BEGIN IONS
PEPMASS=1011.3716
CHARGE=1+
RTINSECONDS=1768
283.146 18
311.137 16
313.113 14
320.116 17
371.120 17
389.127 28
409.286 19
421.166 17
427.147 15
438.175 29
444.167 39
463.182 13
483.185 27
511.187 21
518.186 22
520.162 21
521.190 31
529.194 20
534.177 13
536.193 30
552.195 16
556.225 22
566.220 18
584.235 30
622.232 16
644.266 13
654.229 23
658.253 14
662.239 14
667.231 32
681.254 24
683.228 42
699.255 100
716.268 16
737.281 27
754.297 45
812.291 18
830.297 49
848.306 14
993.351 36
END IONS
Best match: YFGDTDMY [near certain]
Modifications: none
Formula: C46H58N8O16S
Monoisotopic mass: 1010.3691 Da
Matched intensity: 48%
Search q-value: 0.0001
Protein's organism: Homo sapiens
Neutral mass: 1010.364 Da
Residues whose order the peaks leave open: G3-D4
Peaks accounted for:
699.255  b6
830.297  b7
683.228  y6-H2O
993.351  p-H2O
584.235  b5
389.127  internal-GDTD
483.185  b4
681.254  b6-H2O
511.187  y4-H2O
529.194  y4
812.291  b7-H2O
566.220  b5-H2O
283.146  a2
421.166  internal-FGDT
311.137  b2
848.306  y7

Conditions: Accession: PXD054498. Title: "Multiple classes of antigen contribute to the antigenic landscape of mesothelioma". Sample source (organism): Homo sapiens. The sample: material: pleural effusion cells; clinical group: epithelioid malignant pleural mesothelioma; extract: HLA class I peptides (W6/32 immunoprecipitation). Prep note: protease digestion skipped. These spectra were measured on Bruker Daltonics timsTOF series.